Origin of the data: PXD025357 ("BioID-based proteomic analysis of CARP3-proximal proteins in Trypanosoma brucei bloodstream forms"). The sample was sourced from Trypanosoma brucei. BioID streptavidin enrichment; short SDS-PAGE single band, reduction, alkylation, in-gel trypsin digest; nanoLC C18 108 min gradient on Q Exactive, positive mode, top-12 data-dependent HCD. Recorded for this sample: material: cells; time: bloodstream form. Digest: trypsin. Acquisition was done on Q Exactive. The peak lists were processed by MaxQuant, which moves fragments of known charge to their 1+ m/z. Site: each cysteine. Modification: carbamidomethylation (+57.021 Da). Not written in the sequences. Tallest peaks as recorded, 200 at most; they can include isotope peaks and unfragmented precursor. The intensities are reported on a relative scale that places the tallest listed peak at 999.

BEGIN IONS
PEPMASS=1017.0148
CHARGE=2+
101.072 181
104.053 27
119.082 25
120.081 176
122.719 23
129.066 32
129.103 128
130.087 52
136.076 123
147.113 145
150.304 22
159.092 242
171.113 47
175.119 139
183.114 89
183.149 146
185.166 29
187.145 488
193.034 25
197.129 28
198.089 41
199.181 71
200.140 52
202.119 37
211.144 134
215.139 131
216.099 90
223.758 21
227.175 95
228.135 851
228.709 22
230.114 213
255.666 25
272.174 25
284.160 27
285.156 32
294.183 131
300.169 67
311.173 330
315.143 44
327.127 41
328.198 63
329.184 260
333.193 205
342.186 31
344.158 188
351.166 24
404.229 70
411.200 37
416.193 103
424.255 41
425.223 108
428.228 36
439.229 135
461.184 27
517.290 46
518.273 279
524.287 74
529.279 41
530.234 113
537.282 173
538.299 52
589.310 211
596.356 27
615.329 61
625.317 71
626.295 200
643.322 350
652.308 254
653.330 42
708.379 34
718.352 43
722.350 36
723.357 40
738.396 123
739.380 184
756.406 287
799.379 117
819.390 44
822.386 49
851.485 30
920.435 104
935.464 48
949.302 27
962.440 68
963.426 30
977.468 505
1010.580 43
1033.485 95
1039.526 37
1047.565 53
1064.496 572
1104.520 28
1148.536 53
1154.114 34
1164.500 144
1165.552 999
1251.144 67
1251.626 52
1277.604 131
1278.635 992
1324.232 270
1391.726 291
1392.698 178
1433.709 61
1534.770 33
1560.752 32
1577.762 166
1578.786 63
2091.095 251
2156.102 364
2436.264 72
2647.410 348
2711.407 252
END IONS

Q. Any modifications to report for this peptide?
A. Modified: yes (deamidation on N15).

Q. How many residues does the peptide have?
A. It has 19 residues.

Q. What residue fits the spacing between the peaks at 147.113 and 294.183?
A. Subtraction gives 147.070, which matches the residue mass of phenylalanine (F) (147.068).

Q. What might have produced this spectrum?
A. TIGGLGTGVLMAYFN[+0.9840]GWFK
Certainty: secure

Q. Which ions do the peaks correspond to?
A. M immonium 104.053, F immonium 120.081, y_1-H2O 129.103, y_1-NH3 130.087, Y immonium 136.076, y_1 147.113, W immonium 159.092, a_2 187.145, b_2-H2O 197.129, int. GTG-H2O 198.089, b_2 215.139, int. GTG 216.099, int. IGG 228.135, int. GGLG 285.156, y_2 294.183, b_4-H2O 311.173, b_4 329.184, b_5-H2O 424.255, y_4 537.282, y_5 652.308, y_6 799.379, b_10-H2O 851.485, y_7 962.440, y_8 1033.485, y_9 1164.500, y_10 1277.604, y_12 1433.709, y_13 1534.770

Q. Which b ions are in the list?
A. b2 and b4.

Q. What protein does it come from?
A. Nodulin-like domain-containing protein (Tb03.26J7.120, Q580N5), residues 137 to 155.

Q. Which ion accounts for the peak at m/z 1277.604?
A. The identity of the m/z 1277.604 peak is y_10: the last 10 residues (LMAYFNGWFK), charge 1+.